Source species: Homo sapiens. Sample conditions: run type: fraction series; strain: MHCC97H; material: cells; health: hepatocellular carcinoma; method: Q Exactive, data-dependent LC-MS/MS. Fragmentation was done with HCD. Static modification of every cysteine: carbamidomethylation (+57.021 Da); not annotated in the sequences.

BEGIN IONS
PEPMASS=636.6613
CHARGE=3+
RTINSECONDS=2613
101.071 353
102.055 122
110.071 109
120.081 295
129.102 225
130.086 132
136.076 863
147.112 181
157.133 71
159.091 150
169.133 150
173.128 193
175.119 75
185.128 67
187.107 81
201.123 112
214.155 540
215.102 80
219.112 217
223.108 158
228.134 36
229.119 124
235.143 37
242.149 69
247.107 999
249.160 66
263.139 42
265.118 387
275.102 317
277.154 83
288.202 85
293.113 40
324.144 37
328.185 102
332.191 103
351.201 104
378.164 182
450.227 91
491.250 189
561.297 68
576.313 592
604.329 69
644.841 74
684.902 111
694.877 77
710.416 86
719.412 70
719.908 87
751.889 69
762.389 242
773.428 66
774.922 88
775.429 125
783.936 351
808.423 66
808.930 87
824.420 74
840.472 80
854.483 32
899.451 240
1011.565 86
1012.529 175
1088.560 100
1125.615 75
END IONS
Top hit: [Acetyl]-SYLDVYLIHWPQGFK (very strong)
Elemental formula: C94H130N20O23 | Precursor mass error: +0.2 ppm | Explained intensity: 58% | Cleavages seen: 10 of 14 | Measured neutral mass: 1906.962 Da
Marked peaks: imm(Q) = 101.071, a1 = 102.055, imm(H) = 110.071, imm(F) = 120.081, y1-H2O = 129.102, y1-NH3 = 130.086, imm(Y) = 136.076, y1 = 147.112, imm(W) = 159.091, internal DV-CO = 187.107, internal LD-CO = 201.123, internal DV = 215.102, internal LD = 229.119, internal VY-CO = 235.143, internal VY = 263.139, a2 = 265.118, b2-H2O = 275.102, y2-NH3 = 277.154, b2 = 293.113, internal HW = 324.144, internal LDV = 328.185, y3 = 351.201, internal DVY = 378.164, y7++ = 450.227, internal YLDV = 491.250, y5 = 576.313, y10++ = 644.841, y12++ = 751.889, y6 = 762.389, y13++ = 808.423, y13++ 13C = 808.930, y7 = 899.451, y8 = 1012.529, y9 = 1125.615